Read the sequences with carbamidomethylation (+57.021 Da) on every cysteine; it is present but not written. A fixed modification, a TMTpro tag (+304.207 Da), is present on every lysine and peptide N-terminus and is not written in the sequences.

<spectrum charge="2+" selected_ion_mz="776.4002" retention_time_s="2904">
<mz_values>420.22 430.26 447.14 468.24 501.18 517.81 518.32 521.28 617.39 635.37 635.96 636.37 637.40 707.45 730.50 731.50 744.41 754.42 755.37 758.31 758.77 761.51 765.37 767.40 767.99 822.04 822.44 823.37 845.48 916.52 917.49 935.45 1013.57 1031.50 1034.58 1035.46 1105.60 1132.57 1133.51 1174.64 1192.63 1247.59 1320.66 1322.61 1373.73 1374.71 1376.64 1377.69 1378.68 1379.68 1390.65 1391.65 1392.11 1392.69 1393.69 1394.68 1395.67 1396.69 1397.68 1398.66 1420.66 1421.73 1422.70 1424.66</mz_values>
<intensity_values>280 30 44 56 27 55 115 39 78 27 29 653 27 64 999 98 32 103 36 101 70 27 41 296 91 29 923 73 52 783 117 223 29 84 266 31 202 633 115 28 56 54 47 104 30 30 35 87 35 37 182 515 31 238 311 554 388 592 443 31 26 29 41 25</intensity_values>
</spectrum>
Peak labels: 420.22 b1+ | 430.26 y4-NH3+ | 447.14 y4+ | 518.32 y5+ | 521.28 b2+ | 617.39 y6+ | 636.37 b3+ | 637.40 b3+ isotope | 707.45 b4+ | 730.50 y7+ | 731.50 y7+ isotope | 767.40 precursor-H2O++ | 822.44 b5+ | 823.37 b5+ isotope | 845.48 y8+ | 916.52 y9+ | 935.45 b6+ | 1013.57 y10-H2O+ | 1031.50 y10+ | 1034.58 b7+ | 1035.46 b7+ isotope | 1105.60 b8+ | 1132.57 y11+ | 1133.51 y11+ isotope | 1174.64 b9-H2O+ | 1192.63 b9+ | 1320.66 b10+ | 1377.69 b11+ | 1378.68 b11+ isotope
Possible peptides: {"DTDADIVASQGR": "near certain, 99%"}
Modifications: only the fixed ones
Molecular formula: C57[13C]7H107N17[15N]2O25
Calculated monoisotopic mass: 1550.7861 Da
Explained intensity: 58%
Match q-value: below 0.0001
Protein's organism: Streptomyces formicae
Order not shown by the fragments: none

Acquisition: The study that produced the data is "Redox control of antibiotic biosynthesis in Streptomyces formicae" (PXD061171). The sample was taken from Streptomyces formicae. The protease here was trypsin. Note that the data were acquired on Orbitrap Eclipse with CID fragmentation. Fragment m/z values are accurate only to about 0.5.